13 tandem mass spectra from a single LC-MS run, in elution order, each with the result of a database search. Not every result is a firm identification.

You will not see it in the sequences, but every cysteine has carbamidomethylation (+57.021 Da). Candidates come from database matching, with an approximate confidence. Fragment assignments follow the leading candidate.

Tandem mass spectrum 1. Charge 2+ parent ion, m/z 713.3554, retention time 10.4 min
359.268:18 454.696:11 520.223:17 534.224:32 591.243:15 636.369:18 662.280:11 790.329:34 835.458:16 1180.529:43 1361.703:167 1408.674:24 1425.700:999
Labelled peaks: p at 1425.700 | b10 at 1180.529 | b7 at 790.329 | b9 2+ at 534.224 | y3 at 359.268 | y5 at 636.369 | y7 at 835.458 | b5 at 591.243 | b6 at 662.280
What it could be: {"KAM[Oxidation]EDAQYNLVK": "highly likely"}
Explained intensity: 84% | Bonds covered: 5 of 11

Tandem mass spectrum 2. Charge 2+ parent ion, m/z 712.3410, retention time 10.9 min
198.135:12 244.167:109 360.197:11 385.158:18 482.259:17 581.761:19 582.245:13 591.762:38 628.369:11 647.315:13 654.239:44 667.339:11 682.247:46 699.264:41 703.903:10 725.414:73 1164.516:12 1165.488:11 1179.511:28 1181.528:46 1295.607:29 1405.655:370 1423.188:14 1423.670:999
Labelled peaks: p at 1423.670 | y2 at 244.167 | y7 at 725.414 | b5-NH3 at 682.247 | b5 at 699.264 | y10 2+ at 591.762 | y11 at 1295.607 | b10-H2O 2+ at 581.761 | b3-NH3 at 385.158 | internal-PGLVD at 482.259 | b10-NH3 2+ at 582.245 | y10-H2O at 1164.516 | y10-NH3 at 1165.488 | y6 at 628.369
What it could be: {"QICCHPGLVDPK": "highly likely"}
Explained intensity: 72% | Bonds covered: 5 of 11

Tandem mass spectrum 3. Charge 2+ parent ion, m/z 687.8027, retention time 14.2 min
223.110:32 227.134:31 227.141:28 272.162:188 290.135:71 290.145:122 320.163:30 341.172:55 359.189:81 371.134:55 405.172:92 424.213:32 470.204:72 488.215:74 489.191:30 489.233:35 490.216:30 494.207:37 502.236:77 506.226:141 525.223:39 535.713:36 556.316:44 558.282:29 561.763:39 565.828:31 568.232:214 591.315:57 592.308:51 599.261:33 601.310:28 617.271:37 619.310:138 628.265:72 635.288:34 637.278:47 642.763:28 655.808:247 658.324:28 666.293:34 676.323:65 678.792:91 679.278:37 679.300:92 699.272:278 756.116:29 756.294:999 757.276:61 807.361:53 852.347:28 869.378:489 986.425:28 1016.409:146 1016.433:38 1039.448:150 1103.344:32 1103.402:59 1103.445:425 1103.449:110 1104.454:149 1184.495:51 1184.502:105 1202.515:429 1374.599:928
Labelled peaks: y6 at 756.294 | p at 1374.599 | y7 at 869.378 | y10 at 1202.515 | y5 at 699.272 | y4 at 568.232 | b3 at 272.162 | y9-CH4SO at 1039.448 | y9 13C at 1104.454 | y8 at 1016.409 | b5 at 506.226 | b6 at 619.310 | y2 at 290.145 | y9 at 1103.449 | y10-H2O at 1184.502 | y3 at 405.172 | p-H2O 2+ at 678.792 | b4 at 359.189 | b5-H2O at 488.215 | y11-H2O 2+ at 628.265 | b7 at 676.323 | a6 at 591.315 | b8 at 807.361 | y11 2+ at 637.278 | b7-H2O at 658.324 | y7-NH3 at 852.347
What it could be: {"TAVSM[Oxidation]LGMYDDR": "almost certain"}
Explained intensity: 71% | Bonds covered: 10 of 11

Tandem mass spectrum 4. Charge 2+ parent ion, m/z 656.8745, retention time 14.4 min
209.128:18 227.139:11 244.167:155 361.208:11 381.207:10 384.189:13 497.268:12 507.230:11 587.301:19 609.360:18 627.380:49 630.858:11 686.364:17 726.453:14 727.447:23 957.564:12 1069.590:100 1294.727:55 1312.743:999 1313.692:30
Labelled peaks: p at 1312.743 | y2 at 244.167 | b10 at 1069.590 | b6 at 627.380 | y5 at 587.301 | b6-H2O at 609.360 | y6 at 686.364 | b7 at 726.453 | b4-NH3 at 384.189 | b5-NH3 at 497.268 | y2-NH3 at 227.139
What it could be: {"KTGNILVEVDPK": "highly likely"}
Explained intensity: 89% | Bonds covered: 3 of 11

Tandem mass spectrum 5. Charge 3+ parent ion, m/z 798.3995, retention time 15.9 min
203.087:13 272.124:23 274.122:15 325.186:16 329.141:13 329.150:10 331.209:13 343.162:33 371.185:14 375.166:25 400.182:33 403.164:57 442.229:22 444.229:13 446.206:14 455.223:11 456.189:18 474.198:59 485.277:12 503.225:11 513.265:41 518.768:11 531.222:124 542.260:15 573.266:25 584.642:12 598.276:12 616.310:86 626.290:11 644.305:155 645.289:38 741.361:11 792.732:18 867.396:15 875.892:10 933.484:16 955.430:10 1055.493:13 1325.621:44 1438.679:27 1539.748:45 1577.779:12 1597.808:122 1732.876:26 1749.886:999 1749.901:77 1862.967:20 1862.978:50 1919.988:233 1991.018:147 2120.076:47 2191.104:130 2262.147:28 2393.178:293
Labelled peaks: y16 at 1749.886 | p at 2393.178 | y18 at 1919.988 | b7 at 644.305 | y19 at 1991.018 | y21 at 2191.104 | b6 at 531.222 | a7 at 616.310 | b5 at 474.198 | b4 at 403.164 | y20 at 2120.076 | y14 at 1539.748 | y12 at 1325.621 | internal-AAEA at 343.162 | y22 at 2262.147 | y16-NH3 at 1732.876 | a4 at 375.166 | internal-AAE at 272.124 | y17 at 1862.967 | b5-H2O at 456.189 | p-NH3 3+ at 792.732 | b3 at 274.122 | a5 at 446.206 | b2 at 203.087 | y3 at 331.209 | b7-H2O at 626.290 | a6 at 503.225 | y9 2+ at 518.768 | b8 at 741.361
What it could be: {"MAAEAGIPLTISSDAHRPEDVGR": "almost certain"}
Explained intensity: 81% | Bonds covered: 12 of 22

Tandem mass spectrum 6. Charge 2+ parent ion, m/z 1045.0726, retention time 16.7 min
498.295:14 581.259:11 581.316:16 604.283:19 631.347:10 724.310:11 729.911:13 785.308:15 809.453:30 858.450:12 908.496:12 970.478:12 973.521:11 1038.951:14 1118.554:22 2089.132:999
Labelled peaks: p at 2089.132 | b7 at 809.453 | b4 at 498.295 | b14 2+ at 729.911 | b16 2+ at 858.450 | y5 at 631.347
What it could be: {"VELRPVDSGLAALHQEVQK": "about even"}

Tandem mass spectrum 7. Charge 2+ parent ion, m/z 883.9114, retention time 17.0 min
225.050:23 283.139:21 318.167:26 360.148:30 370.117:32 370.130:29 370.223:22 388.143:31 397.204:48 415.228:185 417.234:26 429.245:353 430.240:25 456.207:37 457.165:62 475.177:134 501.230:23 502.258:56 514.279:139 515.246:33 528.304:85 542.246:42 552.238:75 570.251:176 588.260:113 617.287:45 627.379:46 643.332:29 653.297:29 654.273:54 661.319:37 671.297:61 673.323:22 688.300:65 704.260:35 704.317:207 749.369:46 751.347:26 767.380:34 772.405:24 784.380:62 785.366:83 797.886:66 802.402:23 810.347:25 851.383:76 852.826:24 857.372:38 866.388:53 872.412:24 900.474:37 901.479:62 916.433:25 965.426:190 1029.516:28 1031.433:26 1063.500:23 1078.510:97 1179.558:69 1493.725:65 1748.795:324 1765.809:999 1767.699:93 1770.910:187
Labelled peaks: y7 at 704.317 | y9 at 965.426 | y4 at 415.228 | b6-H2O at 570.251 | b5 at 475.177 | b6 at 588.260 | y10 at 1078.510 | b8-NH3 at 785.366 | y8 at 851.383 | y11 at 1179.558 | y15 2+ at 797.886 | y14 at 1493.725 | b8-H2O at 784.380 | b5-H2O at 457.165 | b7-H2O at 671.297 | y5 at 502.258 | y6 at 617.287 | b4 at 388.143 | a4 at 360.148 | b4-H2O at 370.130 | b9 at 916.433 | b10 at 1063.500
What it could be: {"DGTNSLTLNFSDSPNGK": "almost certain"}
Explained intensity: 36% | Bonds covered: 12 of 16

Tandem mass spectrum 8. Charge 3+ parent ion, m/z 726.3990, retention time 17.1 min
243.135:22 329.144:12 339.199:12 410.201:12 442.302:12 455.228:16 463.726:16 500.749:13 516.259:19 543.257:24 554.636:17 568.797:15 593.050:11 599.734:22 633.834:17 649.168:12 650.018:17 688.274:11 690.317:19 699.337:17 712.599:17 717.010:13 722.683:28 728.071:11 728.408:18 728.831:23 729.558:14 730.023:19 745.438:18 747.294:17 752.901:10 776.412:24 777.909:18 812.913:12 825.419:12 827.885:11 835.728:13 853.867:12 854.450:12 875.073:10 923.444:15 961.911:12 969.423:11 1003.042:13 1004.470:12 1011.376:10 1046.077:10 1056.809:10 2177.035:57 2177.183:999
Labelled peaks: p at 2177.183 | y14 2+ at 776.412 | y6 at 690.317 | y8 2+ at 463.726 | y4-NH3 at 455.228 | y10 2+ at 568.797 | b3-H2O at 339.199 | y16 2+ at 854.450
What it could be: {"KDLIGVMGVKPIHVMSPAER": "highly likely"}
Explained intensity: 63% | Bonds covered: 5 of 19

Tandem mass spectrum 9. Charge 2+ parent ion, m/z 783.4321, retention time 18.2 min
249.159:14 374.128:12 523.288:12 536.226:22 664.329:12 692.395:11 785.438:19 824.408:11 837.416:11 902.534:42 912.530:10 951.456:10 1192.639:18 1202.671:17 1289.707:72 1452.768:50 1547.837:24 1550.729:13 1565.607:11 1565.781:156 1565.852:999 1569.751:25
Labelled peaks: p at 1565.852 | y12 at 1289.707 | y13 at 1452.768 | y8 at 902.534 | b5 at 536.226 | y11 at 1202.671 | a2 at 249.159 | b6 at 664.329 | y6 at 692.395
What it could be: {"LYSGDKPLGLFVEK": "highly likely"}
Explained intensity: 79% | Bonds covered: 6 of 13

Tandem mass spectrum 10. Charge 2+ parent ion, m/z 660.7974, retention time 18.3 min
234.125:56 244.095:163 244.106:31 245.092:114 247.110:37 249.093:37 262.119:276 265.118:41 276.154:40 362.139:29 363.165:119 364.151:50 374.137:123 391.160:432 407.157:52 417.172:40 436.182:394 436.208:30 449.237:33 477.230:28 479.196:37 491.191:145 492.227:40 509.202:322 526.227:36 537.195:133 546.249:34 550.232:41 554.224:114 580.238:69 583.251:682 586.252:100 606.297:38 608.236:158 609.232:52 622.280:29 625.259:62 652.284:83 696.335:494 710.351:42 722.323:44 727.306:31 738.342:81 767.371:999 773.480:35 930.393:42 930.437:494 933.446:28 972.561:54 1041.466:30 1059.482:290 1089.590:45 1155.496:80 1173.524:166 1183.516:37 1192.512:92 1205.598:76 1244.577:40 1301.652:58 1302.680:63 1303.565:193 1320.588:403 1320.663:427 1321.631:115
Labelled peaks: y6 at 767.371 | y4 at 583.251 | y5 at 696.335 | y7 at 930.437 | b3 at 391.160 | p at 1320.588 | y3 at 436.182 | y8 at 1059.482 | b2 at 262.119 | y9 at 1173.524 | b5-NH3 at 608.236 | b4-NH3 at 537.195 | b3-NH3 at 374.137 | a3 at 363.165 | b2-NH3 at 245.092 | b4 at 554.224 | p-NH3 2+ at 652.284 | b6 at 738.342 | y9-H2O at 1155.496 | b5 at 625.259 | a2 at 234.125 | internal-NEY at 407.157 | internal-EYA at 364.151 | a6 at 710.351 | internal-IFCE at 550.232 | y2 at 276.154 | internal-AIFC at 492.227 | a4 at 526.227 | b2-H2O at 244.106 | y8-H2O at 1041.466 | internal-EYAI at 477.230
What it could be: {"FNEYAIFCEK": "almost certain"}
Explained intensity: 70% | Bonds covered: 8 of 9

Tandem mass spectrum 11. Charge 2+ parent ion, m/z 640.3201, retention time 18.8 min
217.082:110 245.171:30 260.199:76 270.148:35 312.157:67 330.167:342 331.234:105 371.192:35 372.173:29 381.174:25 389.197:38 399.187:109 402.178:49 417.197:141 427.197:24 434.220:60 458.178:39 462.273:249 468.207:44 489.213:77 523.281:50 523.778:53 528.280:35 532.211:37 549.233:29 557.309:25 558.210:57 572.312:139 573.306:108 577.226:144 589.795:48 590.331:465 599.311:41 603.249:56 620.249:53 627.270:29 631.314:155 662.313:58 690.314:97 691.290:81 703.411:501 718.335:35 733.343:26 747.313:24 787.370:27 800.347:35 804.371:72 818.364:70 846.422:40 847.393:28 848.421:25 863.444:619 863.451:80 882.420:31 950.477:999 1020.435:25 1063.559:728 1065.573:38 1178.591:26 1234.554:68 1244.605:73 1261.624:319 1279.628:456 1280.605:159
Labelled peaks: y8 at 950.477 | y9 at 1063.559 | y6 at 703.411 | y5 at 590.331 | p at 1279.628 | b3 at 330.167 | y4 at 462.273 | p-H2O 2+ at 631.314 | b5 at 577.226 | b4 at 417.197 | b2 at 217.082 | b4-H2O at 399.187 | y5-NH3 at 573.306 | y3 at 331.234 | b6 at 690.314 | y7 at 863.451 | internal-SCLQ at 489.213 | y2 at 260.199 | b7 at 818.364 | b3-H2O at 312.157 | a6 at 662.313 | y9-NH3 2+ at 523.778 | y9-H2O 2+ at 523.281 | internal-CLQ at 402.178 | y10 2+ at 589.795 | y7-NH3 at 846.422 | b7-H2O at 800.347 | a5 at 549.233 | y10 at 1178.591 | b9 at 1020.435
What it could be: {"TDLSCLQMALK": "almost certain"}
Explained intensity: 69% | Bonds covered: 9 of 10

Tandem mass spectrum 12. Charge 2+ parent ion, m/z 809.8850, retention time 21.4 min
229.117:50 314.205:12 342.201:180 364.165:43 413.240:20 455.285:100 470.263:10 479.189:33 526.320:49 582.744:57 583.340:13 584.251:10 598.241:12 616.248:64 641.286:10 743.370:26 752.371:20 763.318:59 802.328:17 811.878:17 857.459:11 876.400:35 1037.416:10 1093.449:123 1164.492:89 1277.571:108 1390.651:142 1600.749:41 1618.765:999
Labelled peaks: p at 1618.765 | b3 at 342.201 | y12 at 1390.651 | y9 at 1093.449 | y11 at 1277.571 | b4 at 455.285 | y10 at 1164.492 | y5 at 616.248 | y6 at 763.318 | y10 2+ at 582.744 | b2 at 229.117 | b5 at 526.320 | y3 at 364.165 | y7 at 876.400 | y4 at 479.189 | b7 at 743.370 | y13 2+ at 752.371 | b6 at 583.340 | a3 at 314.205 | y5-H2O at 598.241
What it could be: {"DLLLAGCLFHDCGK": "almost certain"}
Explained intensity: 94% | Bonds covered: 11 of 13

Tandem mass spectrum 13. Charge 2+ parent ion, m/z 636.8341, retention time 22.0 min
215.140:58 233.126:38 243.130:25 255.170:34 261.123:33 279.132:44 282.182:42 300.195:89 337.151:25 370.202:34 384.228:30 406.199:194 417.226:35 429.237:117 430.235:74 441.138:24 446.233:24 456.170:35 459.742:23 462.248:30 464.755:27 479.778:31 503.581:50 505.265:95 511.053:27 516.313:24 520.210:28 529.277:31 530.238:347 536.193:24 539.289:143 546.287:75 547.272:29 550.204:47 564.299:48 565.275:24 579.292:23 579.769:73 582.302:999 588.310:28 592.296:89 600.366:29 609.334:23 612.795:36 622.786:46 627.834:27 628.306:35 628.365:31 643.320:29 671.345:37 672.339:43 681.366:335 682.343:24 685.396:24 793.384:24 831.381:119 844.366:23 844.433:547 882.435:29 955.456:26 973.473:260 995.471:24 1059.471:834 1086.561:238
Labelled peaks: y4 at 582.302 | y6 at 844.433 | y5 at 681.366 | y7 at 973.473 | y8 at 1086.561 | internal-LEY at 406.199 | b4 at 429.237 | internal-VLEY at 505.265 | b3 at 300.195 | b5 at 592.296 | a5 at 564.299 | b3-H2O at 282.182 | internal-PY-CO at 233.126 | internal-PY at 261.123 | p-H2O 2+ at 627.834 | y7-H2O at 955.456 | y4-NH3 at 565.275
What it could be: {"SVLEYVPYFR": "almost certain"}
Explained intensity: 52% | Bonds covered: 5 of 9

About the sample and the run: Organism(s): Akkermansia muciniphila ATCC BAA-835. Sample details: strain: ATCC BAA-835; treatment: monoculture; medium: BHI base medium; material: cell pellet; time: 24 h. Protease used: trypsin. The mass spectrometer used for acquisition was timsTOF Pro.